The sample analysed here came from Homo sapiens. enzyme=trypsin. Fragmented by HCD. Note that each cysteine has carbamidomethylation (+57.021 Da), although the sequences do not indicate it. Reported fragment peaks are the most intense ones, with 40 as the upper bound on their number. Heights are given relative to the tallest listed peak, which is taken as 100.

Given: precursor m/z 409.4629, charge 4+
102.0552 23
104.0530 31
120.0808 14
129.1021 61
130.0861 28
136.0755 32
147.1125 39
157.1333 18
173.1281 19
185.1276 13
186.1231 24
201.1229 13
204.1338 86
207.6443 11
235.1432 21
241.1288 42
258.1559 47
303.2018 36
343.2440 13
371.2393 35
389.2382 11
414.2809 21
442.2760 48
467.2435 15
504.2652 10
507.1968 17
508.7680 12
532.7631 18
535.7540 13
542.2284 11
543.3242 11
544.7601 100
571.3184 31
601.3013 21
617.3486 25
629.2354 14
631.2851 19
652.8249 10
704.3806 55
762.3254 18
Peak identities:
- y1, 147.1125
- y2, 204.1338
- y3, 303.2018
- y8²⁺, 467.2435
- y9²⁺, 532.7631
- b2, 258.1559
- b3, 371.2393
- b3²⁺, 186.1231
- b4, 442.2760
- b5, 571.3184
- b9²⁺, 544.7601
- b10²⁺, 601.3013
- y1-H2O, 129.1021
- y1-NH3, 130.0861
- b2-NH3, 241.1288
- b9-H2O²⁺, 535.7540
- a3, 343.2440
- a4, 414.2809
- a5, 543.3242
- internal LA-CO, 157.1333
- internal LA, 185.1276
- imm(E), 102.0552
- imm(M), 104.0530
Candidate: TRLAEMDRDLMVGK
Estimated probability: 99%
Alternatives: none
Mass error: -3.4 ppm; Intensity explained: 71%; Bonds covered: 10 of 13; From protein: Protein LZIC (LZIC, Q8WZA0); Residues: 108-121; Precursor neutral mass: 1633.822 Da; Residues whose order the peaks leave open: T1-R2, D7-D9